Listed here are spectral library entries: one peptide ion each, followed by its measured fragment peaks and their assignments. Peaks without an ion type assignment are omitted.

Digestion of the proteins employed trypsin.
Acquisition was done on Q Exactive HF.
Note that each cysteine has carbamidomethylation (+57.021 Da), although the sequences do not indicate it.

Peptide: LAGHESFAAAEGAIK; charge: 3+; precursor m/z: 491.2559
102.055 11 imm E
110.072 25 imm H
115.087 17 internal-AA-CO
120.081 100 imm F
129.102 38 y1-H2O
130.086 22 y1-NH3
143.081 17 internal-AA
147.113 46 y1
157.134 17 a2
159.077 5 internal-EG-CO
167.094 8 internal-GH-CO
173.092 8 internal-AE-CO
185.128 7 b2
187.071 8 internal-EG
195.088 16 internal-GH
201.087 10 internal-AE
207.113 4 internal-SF-CO
219.113 5 internal-FA
235.108 4 internal-SF
242.185 4 y2-H2O
258.108 25 internal-AEG
260.196 28 y2
266.124 12 internal-AGH
267.108 4 internal-HE
324.131 9 internal-GHE
329.144 24 internal-AAEG
331.236 8 y3
351.212 6 a4
379.210 7 b4
388.255 35 y4
395.167 11 internal-AGHE
411.161 5 internal-GHES
499.287 8 y5-H2O
508.249 7 b5
517.298 27 y5
577.274 10 b6-H2O
588.334 49 y6
595.285 13 b6
659.370 40 y7
714.350 5 a7
724.340 11 b7-H2O
730.410 12 y8
742.350 17 b7
795.382 4 b8-H2O
813.385 13 b8
964.499 5 y10
1093.546 4 y11
Certainty: firm, 99%

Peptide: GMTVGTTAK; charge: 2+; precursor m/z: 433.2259
72.081 40 imm V
74.061 27 imm T
84.081 27 imm K-NH3
104.053 22 imm M
129.102 57 y1-H2O
130.086 29 y1-NH3
147.113 36 y1
161.074 84 a2
189.070 46 b2
201.123 19 y2-NH3
218.150 25 y2
272.106 27 b3-H2O
290.115 8 b3
319.197 16 y3
395.707 6 y8-H2O²⁺
424.217 5 parent-H2O²⁺
459.257 20 y5-H2O
477.266 100 y5
576.334 30 y6
677.381 25 y7
Certainty: firm, 99%